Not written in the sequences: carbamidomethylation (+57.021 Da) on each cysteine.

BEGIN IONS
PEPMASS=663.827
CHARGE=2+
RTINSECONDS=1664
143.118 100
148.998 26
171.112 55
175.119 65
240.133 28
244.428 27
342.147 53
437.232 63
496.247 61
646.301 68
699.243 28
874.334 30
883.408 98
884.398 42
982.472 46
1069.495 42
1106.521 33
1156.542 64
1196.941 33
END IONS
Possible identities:
- GISSVCNIASYR 99%
Mods: only the fixed ones
Calculated monoisotopic mass: 1325.6398 Da
Backbone bonds with an ion: 6 of 11
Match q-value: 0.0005
Precursor neutral mass: 1325.639 Da
Order not shown by the fragments: G1-I2, C6-I8, A9-Y11
Peaks accounted for:
143.118: a2
171.112: b2
175.119: y1
240.133: b3-H2O
496.247: y4
883.408: y7
982.472: y8
1069.495: y9
1156.542: y10

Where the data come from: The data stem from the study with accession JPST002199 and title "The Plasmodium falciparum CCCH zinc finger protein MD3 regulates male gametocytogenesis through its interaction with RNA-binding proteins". The sample: organism: Plasmodium falciparum. Digestion protease: trypsin. Fragment ions were generated by HCD.